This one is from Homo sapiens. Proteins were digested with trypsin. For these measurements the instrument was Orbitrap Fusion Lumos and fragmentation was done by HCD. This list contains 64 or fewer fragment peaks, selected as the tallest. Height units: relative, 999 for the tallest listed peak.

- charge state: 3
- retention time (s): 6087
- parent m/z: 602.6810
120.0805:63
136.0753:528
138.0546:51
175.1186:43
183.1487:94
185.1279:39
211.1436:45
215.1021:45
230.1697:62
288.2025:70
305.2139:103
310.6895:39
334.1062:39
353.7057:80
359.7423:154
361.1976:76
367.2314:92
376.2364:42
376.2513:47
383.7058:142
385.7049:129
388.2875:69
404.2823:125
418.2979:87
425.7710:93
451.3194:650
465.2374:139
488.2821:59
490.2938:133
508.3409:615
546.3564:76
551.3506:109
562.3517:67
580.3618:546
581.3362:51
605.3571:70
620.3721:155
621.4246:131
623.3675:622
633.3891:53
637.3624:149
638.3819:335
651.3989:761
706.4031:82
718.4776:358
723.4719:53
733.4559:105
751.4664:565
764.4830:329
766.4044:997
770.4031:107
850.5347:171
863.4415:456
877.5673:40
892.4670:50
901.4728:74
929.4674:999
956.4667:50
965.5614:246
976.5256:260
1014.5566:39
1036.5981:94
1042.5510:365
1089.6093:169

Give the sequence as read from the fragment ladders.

Precursor: m/z 602.6810; charge: 3+; neutral mass: 1805.021 Da.

Take water plus a proton (19.018) as the start and read the y series from the C-terminus:
y1 451.3194: +432.3016 = K(+304.21)
y2 580.3618: +129.0424 = E
y3 651.3989: +71.0371 = A
y4 764.4830: +113.0841 = L/I
y5 877.5673: +113.0843 = L/I
MH+ - last y ion: 928.46 = an unread stretch

b ladder, read from the N-terminal end, beginning with a proton (1.007):
b1 376.2513: +375.2440 = A with the terminal +304.21
b2 490.2938: +114.0425 = N
b3 637.3624: +147.0686 = F
b4 766.4044: +129.0420 = E
b5 929.4674: +163.0630 = Y
b6 1042.5510: +113.0836 = L/I

We match the spectrum to (+304.21)-ANFEYIIAEK(+304.21), calculated mass 1805.022 Da. The steps do not tell L from I, so the letters chosen there are not shown by the ladders.

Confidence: near certain, 99%
Peak labels:
mz,ion
120.0805,Imm-F
136.0753,Imm-Y
185.1279,internal IA
305.2139,tag ion
376.2513,b1
451.3194,y1
490.2938,b2
562.3517,y2-18
580.3618,y2
633.3891,y3-18
637.3624,b3
651.3989,y3
764.4830,y4
766.4044,b4
877.5673,y5
901.4728,a5
929.4674,b5
1014.5566,a6
1042.5510,b6